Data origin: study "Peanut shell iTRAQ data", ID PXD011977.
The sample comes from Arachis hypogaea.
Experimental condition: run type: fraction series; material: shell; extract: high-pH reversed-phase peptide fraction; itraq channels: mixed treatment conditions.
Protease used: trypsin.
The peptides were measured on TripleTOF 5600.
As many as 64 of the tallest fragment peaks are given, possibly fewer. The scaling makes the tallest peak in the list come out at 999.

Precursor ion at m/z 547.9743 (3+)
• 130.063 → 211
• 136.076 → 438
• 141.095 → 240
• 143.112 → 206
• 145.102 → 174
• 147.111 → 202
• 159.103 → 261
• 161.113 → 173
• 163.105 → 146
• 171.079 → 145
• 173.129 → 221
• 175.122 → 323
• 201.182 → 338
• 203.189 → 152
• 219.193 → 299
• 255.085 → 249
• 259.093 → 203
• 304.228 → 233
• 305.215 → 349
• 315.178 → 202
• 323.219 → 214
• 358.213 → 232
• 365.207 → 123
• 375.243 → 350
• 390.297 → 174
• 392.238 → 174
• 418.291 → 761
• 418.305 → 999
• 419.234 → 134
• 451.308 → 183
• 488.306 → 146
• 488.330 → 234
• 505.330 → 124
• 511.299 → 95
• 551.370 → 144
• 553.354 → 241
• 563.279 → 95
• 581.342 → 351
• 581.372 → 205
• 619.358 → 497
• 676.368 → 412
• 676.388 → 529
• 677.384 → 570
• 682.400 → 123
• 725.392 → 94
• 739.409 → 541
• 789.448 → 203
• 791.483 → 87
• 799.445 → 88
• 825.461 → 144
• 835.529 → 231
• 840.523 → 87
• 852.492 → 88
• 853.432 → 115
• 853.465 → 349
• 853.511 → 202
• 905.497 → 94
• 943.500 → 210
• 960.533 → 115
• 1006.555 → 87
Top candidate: (itraq8)-LYTGNLGMISLR (prob. 98%)
Modifications: an iTRAQ 8-plex tag on the N-terminus
Explained intensity: 32%
Bond coverage: 7 of 11
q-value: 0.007
Observed mass: 1640.901 Da
Order not shown by the fragments: G4-N5, M8-L11
Assignments: 136.076: Y immonium, 175.122: y(1), 305.215: cleaved tag, 358.213: y(3)-NH3, 390.297: a(1), 418.291: b(1), 553.354: a(2), 581.372: b(2), 619.358: y(5), 676.388: y(6), 682.400: b(3), 853.465: b(5), 943.500: y(9)-NH3, 960.533: y(9), 1006.555: b(7)-NH3